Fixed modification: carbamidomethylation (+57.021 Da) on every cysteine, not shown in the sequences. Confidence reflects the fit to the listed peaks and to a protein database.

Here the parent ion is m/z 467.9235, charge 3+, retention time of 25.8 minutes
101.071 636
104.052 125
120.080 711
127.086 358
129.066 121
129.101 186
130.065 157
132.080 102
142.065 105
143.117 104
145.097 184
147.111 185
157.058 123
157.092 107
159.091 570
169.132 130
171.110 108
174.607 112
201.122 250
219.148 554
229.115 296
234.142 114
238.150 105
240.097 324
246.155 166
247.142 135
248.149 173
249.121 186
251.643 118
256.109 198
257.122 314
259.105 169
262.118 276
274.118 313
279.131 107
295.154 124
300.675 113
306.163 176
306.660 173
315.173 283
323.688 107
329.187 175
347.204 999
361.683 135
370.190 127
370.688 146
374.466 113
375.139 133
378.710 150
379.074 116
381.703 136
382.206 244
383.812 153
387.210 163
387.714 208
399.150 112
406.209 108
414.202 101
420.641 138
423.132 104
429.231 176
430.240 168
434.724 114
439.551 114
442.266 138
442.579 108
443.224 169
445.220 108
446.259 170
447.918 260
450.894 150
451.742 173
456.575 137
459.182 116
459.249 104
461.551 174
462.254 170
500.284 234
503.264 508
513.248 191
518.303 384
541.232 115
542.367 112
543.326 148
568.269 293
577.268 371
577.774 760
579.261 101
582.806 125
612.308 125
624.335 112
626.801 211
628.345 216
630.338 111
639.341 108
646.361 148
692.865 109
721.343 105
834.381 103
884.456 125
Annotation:
246.155,y2 +AR
347.204,y3 +T
518.303,y4 +K(carb)
646.361,y5 +Q
323.688,y5(2+)
387.714,y6(2+) +Q
451.742,y7(2+) +Q
274.118,b2 +WS
500.284,b4 +LL
628.345,b5 +Q
884.456,b7 +QQ
329.187,y3-H2O
315.173,y5-NH3(2+)
378.710,y6-H2O(2+)
443.224,y7-NH3(2+)
256.109,b2-H2O
462.254,precursor-NH3(3+)
442.266,internal-SLLQ
101.071,Q immonium
159.091,W immonium
Candidate sequences:
1. WSLLQQQK(carb)TAR (confidence 90%)
Mods: carbamylation on K8 | Molecular formula: C61H100N20O18 | Theoretical neutral mass: 1400.7524 Da | Mass error: -2.7 ppm | Matched intensity: 28% | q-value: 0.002 | Source protein: Keratin, type II cytoskeletal 8 (KRT8, P05787) | Location: 123-133 | Taxon: Homo sapiens | Order not fixed by the main ion series: W1-S2, A10-R11

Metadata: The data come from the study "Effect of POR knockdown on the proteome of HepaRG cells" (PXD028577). Source organism: Homo sapiens. Proteomic effects of CRISPR/Cas9-mediated POR knockdown in the human hepatic cell line HepaRG were studied. Two independent POR knockdown lines were compared with a vector control line using label-free LC-MS/MS, with three biological replicates each. Sample details: strain: HepaRG; material: differentiated HepaRG cells. Enzyme used for proteolysis: trypsin. MS instrument: 6550 iFunnel Q-TOF LC/MS.